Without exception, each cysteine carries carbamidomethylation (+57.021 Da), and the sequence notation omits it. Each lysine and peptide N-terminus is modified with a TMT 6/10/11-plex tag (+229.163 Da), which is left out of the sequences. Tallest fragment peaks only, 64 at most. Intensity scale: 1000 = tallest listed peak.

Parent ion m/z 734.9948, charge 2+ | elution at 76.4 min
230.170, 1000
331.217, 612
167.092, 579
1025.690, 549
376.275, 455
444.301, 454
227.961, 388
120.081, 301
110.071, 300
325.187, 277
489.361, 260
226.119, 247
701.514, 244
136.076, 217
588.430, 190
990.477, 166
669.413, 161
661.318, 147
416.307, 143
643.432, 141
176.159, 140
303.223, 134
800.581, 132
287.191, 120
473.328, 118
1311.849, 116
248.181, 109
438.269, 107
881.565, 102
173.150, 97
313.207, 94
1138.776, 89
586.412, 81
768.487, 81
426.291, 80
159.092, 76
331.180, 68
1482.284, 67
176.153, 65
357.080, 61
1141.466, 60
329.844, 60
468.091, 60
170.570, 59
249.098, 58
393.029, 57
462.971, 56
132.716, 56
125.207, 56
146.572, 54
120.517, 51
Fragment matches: 230.170 [tag ion], 303.223 [a1], 325.187 [internal-PQV], 331.217 [b1], 376.275 [y1], 416.307 [a2], 426.291 [b2-H2O], 438.269 [internal-IPQV], 444.301 [b2], 489.361 [y2], 588.430 [y3], 669.413 [b4], 701.514 [y4], 768.487 [b5], 800.581 [y5], 881.565 [b6], 1025.690 [y7], 1138.776 [y8]
Rank 1: TIPQVLVLK
Est. probability: 0.99
Other contenders: -
Formula: C64[13C]8H127N13[15N]2O16 | Precursor mass error: -3.0 ppm | Intensity explained: 54% | Protein's organism: Drosophila melanogaster | Order not fixed by the main ion series: P3-Q4

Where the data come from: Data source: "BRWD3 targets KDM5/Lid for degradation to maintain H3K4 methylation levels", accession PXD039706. In terms of species, the sample is from Drosophila melanogaster. Sample conditions: material: embryos; time: 18-24 h after egg laying; extract: anti-HA immunoprecipitation; mixed conditions: BRWD3-HA IP and Oregon-R control IP, 3 replicates each. The protease used was trypsin. Mass spectrometer: Orbitrap Fusion. Fragmentation method: HCD.